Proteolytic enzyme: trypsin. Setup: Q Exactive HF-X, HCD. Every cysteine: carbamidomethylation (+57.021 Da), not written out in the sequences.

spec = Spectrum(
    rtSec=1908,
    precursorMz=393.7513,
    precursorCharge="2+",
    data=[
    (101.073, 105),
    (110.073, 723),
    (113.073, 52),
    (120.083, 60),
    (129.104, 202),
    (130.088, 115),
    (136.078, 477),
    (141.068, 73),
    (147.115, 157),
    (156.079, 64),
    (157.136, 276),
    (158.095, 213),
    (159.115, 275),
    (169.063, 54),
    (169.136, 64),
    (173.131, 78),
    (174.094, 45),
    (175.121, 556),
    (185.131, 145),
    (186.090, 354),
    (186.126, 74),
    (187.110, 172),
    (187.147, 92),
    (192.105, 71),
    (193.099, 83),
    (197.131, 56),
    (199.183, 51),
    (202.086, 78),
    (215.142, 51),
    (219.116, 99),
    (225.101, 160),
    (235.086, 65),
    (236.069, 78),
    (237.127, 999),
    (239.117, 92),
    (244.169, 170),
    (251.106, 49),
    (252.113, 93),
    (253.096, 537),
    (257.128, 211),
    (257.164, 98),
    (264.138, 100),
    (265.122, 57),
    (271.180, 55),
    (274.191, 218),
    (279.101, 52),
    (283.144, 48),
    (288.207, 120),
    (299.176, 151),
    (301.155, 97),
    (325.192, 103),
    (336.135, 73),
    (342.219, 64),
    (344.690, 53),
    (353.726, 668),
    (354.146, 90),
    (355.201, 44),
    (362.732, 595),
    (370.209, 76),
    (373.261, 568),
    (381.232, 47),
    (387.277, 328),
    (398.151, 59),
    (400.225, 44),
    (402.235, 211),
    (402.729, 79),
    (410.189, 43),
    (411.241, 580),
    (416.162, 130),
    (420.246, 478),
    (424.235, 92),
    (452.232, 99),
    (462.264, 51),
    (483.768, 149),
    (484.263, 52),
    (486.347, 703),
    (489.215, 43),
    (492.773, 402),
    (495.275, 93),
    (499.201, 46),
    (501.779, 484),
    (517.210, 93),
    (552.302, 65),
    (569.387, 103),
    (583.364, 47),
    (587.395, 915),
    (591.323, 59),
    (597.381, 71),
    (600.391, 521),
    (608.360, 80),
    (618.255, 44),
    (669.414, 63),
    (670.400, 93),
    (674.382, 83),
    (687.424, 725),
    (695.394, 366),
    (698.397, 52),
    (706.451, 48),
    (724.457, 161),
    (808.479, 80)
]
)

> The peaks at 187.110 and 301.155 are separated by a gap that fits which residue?
Subtraction gives 114.045, which matches the residue mass of asparagine (N) (114.043).

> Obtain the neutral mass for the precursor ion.
(m/z − 1.00728) × 2 = 785.488 Da.

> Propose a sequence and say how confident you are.
VSNVVIR
Assignment confidence: 0.99

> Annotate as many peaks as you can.
y1 175.121; y2 288.207; y3 387.277; y4 486.347; y5 600.391; y6 687.424; b2 187.110; b3 301.155; b4 400.225; y1-NH3 158.095; y2-NH3 271.180; y5-NH3 583.364; y6-H2O 669.414; y6-NH3 670.400; b3-H2O 283.144; a2 159.115
Apparently also in the isolation window: IANAISINHPK (3+, m/z 393.23): y1 147.115; b2 185.131; y2 244.169; b3 299.176; y3 381.232; y4 495.275; y5 608.360; y6 695.394; y7 808.479